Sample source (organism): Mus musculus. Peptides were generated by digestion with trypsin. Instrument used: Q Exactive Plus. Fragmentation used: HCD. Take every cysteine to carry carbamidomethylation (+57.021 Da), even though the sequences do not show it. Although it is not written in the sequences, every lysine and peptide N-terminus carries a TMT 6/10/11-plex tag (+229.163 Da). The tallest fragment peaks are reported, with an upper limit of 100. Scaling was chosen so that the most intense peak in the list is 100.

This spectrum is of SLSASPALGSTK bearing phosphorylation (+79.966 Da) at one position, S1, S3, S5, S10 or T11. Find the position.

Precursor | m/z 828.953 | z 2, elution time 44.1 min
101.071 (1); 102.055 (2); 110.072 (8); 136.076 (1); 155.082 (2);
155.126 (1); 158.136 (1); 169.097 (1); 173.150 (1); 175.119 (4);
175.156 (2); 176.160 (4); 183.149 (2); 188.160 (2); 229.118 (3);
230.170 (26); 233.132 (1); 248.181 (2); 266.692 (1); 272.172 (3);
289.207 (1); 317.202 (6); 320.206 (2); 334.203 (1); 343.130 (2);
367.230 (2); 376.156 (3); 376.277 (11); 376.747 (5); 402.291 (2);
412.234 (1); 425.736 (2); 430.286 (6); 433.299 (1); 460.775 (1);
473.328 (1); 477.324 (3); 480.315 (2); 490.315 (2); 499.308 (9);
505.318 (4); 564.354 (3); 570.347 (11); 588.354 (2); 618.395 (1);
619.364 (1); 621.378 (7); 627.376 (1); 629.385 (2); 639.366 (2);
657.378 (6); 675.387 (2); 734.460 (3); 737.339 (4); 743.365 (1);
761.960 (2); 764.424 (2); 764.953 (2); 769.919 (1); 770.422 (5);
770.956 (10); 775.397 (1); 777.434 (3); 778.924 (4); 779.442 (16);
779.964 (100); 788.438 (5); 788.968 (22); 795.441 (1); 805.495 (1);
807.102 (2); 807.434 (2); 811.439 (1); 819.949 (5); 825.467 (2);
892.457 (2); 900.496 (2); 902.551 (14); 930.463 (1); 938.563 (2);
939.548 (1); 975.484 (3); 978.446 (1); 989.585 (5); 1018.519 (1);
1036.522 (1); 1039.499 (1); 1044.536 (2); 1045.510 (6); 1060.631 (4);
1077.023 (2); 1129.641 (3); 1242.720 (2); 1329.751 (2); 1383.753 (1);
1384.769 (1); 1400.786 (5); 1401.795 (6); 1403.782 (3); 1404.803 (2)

S3 fits b1 at 317.202 and b2 at 430.286; the alternative, S1, fails to. A modification at S3 accounts for y8 at 989.585 and y9 at 1060.631, whereas one at S5 does not. Localization to S3 is in line with y4 at 621.378, y7 at 902.551 and y8 at 989.585; localization to S10 is not. Site = S3; peptide = SLS(+79.97)ASPALGSTK.

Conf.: 95%
Annotation:
y1 +K	376.277
y2 +T	477.324
y3 +S	564.354
y4 +G	621.378
y5 +L	734.460
y6 +A	805.495
y7 +P	902.551
y8 +S	989.585
y9 +A	1060.631
b1 +S	317.202
b2 +L	430.286
b8	1036.522
y10-H3PO4	1129.641
y11-H3PO4	1242.720
b3-H3PO4	499.308
b4-H3PO4	570.347
b5-H3PO4	657.378
b5-H2O	737.339
b7-H3PO4	825.467
b8-H3PO4	938.563
b8-H2O	1018.519
a1	289.207
a2	402.291
p-H3PO4^2	779.964
p-H2O^2	819.949
int. PA	169.097
whole tag	230.170